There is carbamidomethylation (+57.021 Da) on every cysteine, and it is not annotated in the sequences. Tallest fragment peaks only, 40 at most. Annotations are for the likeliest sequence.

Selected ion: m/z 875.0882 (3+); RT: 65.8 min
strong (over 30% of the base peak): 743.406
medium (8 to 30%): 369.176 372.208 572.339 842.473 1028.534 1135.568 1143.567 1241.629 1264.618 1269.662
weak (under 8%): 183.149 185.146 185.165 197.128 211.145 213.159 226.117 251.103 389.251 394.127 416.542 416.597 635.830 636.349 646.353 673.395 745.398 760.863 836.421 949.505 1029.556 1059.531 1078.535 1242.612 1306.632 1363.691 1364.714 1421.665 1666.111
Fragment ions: 389.251 y3, 646.353 y5, 743.406 y6, 372.208 y6^2+, 842.473 y7, 1028.534 y8, 1143.567 y9, 1306.632 y10, 1421.665 y11, 213.159 b2, 185.165 a2, 197.128 int(VP), 226.117 int(PQ), 394.127 int(DYD)
Proposed peptide: VIETGTANDSTIDYDWVPQETLR - 0.90
Mods: none; Monoisotopic mass: 2622.2449 Da; Error: -0.8 ppm; Protein match: Translocon-associated protein subunit alpha (l(1)G0320, Q9W335); Residues: 236-258; Taxon: Drosophila melanogaster; Measured neutral mass: 2622.243 Da

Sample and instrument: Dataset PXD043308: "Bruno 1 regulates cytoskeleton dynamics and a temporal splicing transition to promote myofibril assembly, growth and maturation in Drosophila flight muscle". Sample from Drosophila melanogaster. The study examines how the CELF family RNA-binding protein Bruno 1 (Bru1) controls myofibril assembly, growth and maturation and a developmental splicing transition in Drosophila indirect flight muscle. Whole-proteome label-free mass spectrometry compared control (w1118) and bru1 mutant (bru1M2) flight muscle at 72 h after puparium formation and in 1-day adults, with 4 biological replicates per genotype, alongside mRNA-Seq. Sample details: material: flight muscle. Digestion: trypsin. The fragmentation method was HCD, and the measurements were made on Q Exactive HF.